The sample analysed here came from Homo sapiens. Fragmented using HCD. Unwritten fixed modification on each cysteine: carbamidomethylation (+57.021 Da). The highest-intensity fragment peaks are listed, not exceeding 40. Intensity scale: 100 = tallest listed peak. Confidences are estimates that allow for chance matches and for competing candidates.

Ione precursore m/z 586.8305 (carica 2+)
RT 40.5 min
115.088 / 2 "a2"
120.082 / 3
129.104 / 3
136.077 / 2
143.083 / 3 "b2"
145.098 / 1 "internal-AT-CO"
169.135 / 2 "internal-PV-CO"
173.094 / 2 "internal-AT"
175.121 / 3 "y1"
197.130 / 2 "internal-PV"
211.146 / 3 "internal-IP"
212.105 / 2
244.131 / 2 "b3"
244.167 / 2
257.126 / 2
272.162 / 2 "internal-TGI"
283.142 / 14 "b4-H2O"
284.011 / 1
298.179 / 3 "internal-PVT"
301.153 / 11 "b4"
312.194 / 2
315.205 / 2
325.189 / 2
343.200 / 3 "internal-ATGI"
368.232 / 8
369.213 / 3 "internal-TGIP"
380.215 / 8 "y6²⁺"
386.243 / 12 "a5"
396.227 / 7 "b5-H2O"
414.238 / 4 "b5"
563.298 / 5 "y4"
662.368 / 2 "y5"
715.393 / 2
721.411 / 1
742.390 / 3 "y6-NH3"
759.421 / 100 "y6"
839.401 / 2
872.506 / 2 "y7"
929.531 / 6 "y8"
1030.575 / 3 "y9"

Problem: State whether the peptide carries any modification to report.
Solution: Nope.

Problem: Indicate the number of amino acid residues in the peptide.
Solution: Peptide length = 11 residues.

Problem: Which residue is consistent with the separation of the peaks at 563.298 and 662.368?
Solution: The step is 99.070; valine (V) has residue mass 99.068 and matches it.

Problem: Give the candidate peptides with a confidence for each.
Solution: AATGIPVTTWR, 0.99

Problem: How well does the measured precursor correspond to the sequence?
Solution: By calculation the m/z is 586.8248, which means an error of +9.8 ppm.

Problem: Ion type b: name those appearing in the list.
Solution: b2, b3, b4 and b5.